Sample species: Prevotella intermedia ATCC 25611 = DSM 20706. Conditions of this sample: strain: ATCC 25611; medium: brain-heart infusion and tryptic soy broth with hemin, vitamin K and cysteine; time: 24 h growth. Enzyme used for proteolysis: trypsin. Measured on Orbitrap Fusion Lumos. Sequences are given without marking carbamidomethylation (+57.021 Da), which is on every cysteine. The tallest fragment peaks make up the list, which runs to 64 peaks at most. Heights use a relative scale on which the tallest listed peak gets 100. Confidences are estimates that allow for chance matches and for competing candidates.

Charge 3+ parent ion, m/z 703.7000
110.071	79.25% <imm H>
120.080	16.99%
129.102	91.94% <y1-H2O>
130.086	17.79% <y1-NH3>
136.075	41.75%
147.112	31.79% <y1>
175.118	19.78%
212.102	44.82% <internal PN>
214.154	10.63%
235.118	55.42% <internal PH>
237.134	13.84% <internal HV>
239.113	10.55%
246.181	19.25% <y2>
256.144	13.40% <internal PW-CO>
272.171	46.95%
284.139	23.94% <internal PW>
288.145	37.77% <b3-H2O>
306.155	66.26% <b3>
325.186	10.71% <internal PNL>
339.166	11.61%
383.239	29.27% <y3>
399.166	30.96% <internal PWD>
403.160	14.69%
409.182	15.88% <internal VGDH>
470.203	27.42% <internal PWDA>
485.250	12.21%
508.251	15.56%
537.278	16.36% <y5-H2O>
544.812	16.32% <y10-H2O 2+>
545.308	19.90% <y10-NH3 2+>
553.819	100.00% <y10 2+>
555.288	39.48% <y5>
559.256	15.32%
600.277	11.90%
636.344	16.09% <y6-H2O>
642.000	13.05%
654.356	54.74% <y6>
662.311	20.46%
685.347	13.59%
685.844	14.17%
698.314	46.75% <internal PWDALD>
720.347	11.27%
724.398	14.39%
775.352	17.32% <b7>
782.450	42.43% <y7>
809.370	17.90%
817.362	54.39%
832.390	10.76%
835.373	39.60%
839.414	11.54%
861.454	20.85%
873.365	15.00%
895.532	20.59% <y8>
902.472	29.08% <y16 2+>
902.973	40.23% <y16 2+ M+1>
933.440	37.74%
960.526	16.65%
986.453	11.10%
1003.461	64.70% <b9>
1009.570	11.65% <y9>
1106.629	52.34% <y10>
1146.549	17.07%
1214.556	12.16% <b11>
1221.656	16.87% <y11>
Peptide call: APHPWDALDPNLKVGDHVK, secure, 99%
Molecular formula: C96H145N27O27 | Monoisotopic mass: 2108.0803 Da | Precursor mass error: -1.0 ppm | Explained intensity: 68% | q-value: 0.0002 | Observed mass: 2108.078 Da